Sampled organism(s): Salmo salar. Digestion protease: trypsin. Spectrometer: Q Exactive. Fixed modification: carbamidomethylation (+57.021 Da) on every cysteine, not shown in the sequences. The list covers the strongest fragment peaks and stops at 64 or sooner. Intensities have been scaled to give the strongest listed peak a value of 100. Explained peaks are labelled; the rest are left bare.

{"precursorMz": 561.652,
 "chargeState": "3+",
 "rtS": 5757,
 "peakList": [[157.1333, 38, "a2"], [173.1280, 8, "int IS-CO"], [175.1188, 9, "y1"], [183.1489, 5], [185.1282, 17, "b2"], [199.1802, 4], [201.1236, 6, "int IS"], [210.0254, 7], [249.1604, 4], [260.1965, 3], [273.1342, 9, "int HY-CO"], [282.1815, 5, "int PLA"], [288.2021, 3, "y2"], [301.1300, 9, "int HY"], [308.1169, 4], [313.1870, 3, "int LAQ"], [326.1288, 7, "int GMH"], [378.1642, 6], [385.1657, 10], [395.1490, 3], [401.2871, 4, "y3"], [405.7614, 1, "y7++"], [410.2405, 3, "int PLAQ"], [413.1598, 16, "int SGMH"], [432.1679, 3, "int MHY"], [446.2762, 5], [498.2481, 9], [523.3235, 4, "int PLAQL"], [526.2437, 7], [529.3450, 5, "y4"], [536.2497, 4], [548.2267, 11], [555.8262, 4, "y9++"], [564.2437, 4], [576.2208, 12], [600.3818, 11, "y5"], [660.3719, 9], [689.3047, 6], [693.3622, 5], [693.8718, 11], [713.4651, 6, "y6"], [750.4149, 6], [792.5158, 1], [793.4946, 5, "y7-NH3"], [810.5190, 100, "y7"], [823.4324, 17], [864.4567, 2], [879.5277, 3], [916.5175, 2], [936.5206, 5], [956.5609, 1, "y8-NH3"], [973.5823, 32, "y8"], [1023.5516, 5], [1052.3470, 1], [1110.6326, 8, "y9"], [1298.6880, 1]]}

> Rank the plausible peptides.
ALISGMHYPLAQLIR
ID confidence: 99%

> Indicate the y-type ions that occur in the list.
y1, y2, y3, y4, y5, y6, y7, y8 and y9.

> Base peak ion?
That's y7 at m/z 810.5190, in other words the last 7 residues (PLAQLIR), charge 1+.

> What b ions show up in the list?
b2.